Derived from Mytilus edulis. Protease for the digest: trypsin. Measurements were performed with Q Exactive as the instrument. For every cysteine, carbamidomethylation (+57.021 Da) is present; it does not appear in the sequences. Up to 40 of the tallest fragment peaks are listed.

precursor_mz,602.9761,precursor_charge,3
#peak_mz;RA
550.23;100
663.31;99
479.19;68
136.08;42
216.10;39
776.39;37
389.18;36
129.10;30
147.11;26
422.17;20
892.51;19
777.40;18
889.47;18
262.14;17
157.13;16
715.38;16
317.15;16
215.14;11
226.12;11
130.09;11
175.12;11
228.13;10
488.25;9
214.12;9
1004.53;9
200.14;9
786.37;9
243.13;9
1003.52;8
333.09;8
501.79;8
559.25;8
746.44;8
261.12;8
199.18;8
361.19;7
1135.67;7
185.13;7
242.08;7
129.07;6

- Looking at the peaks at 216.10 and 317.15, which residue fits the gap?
  The step is 101.05; threonine (T) has residue mass 101.05 and matches it.

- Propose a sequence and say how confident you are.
  1. SQTPYQVNLLLAGCDK: 0.99

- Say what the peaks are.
  y5 550.23, y6 663.31, y4 479.19, immonium Y 136.08, b2 216.10, y7 776.39, PYQ internal 389.18, y1-H2O 129.10, y1 147.11, y3 422.17, y2 262.14, LA-CO internal 157.13, PYQVNL internal 715.38, b3 317.15, y1-NH3 130.09, QV internal 228.13, VN internal 214.12, y9 iso1 1004.53, QV-CO internal 200.14, b7-H2O 786.37, y9 1003.52, GCD internal 333.09, b5-H2O 559.25, PY internal 261.12, LA internal 185.13, AG internal 129.07